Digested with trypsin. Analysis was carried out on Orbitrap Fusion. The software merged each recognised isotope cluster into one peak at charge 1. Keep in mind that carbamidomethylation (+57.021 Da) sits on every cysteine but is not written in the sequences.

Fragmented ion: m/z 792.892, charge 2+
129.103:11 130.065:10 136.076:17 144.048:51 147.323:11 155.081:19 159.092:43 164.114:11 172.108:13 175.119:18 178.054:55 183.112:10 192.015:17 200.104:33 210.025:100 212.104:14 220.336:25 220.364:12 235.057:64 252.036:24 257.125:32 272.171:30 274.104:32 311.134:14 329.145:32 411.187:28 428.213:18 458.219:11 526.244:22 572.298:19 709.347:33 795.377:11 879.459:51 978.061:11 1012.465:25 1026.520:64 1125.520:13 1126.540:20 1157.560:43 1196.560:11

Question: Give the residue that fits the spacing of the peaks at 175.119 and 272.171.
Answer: A difference of 97.052 is observed; it matches proline (P), residue mass 97.053.

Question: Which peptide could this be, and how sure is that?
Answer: QAEVMFAVHNWPR, secure, 99%

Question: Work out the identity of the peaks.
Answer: y1 = 175.119, y2 = 272.171, y4 = 572.298, y5 = 709.347, y7 = 879.459, y8 = 1026.520, y9 = 1157.560, b2 = 200.104, b3 = 329.145, b4 = 428.213, b3-H2O = 311.134, b4-NH3 = 411.187, a2 = 172.108, imm(W) = 159.092

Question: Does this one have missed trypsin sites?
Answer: Zero.

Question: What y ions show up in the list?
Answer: y1, y2, y4, y5, y7, y8 and y9.

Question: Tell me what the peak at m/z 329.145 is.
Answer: At m/z 329.145 the ion is b3, which denotes the first 3 residues (QAE), charge 1+.

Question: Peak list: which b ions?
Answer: b2, b3 and b4.